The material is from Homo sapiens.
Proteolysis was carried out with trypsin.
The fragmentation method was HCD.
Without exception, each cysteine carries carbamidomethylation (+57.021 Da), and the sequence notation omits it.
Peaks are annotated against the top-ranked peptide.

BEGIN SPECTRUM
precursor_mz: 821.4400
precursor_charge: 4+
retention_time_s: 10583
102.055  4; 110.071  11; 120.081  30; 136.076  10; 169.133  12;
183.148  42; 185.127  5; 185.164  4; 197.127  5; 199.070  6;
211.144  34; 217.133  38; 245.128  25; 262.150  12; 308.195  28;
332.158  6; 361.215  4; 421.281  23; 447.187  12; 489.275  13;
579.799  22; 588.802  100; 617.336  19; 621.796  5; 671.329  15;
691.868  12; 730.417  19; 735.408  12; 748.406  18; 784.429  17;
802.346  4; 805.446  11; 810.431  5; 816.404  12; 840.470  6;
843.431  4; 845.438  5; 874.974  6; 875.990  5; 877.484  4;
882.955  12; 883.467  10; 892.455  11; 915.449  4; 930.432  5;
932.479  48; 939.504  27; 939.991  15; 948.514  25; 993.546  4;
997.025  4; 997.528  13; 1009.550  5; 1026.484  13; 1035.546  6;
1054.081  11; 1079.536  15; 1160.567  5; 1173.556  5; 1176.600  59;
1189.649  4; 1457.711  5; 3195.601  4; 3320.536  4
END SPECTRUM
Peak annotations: 262.150 is y2 +SR | 361.215 is y3 +V | 489.275 is y4 +Q | 617.336 is y5 +Q | 730.417 is y6 +L | 845.438 is y7 +D | 932.479 is y8 +S | 1079.536 is y9 +F | 1176.600 is y10 +P | 588.802 is y10++ | 211.144 is b2 +LP | 308.195 is b3 +P | 421.281 is b4 +L | 748.406 is b14++ | 840.470 is b16++ +LA | 948.514 is b18++ +SE | 997.025 is b19++ +P | 245.128 is y2-NH3 | 915.449 is y8-NH3 | 579.799 is y10-H2O++ | 874.974 is b17-H2O++ | 939.504 is b18-H2O++ | 939.991 is b18-NH3++ | 183.148 is a2 | 185.127 is int. LA | 332.158 is int. PFS | 447.187 is int. PFSD | 102.055 is E immonium | 110.071 is H immonium | 120.081 is F immonium | 997.528 is b19++ isotope
Proposed sequence: LPPLPSLTSQPHQVLASEPIPFSDLQQVSR via the M+1 peak
Estimated probability: 65%
Not ruled out: LPPLPSLTSQPHQ[Deamidated]VLASEPIPFSDLQQVSR (confidence 10%); LPPLPSLTSQ[Deamidated]PHQVLASEPIPFSDLQQVSR (confidence 10%)
Protein match: Ragulator complex protein LAMTOR1 (LAMTOR1, Q6IAA8); Location: 105-134; Taxon: Homo sapiens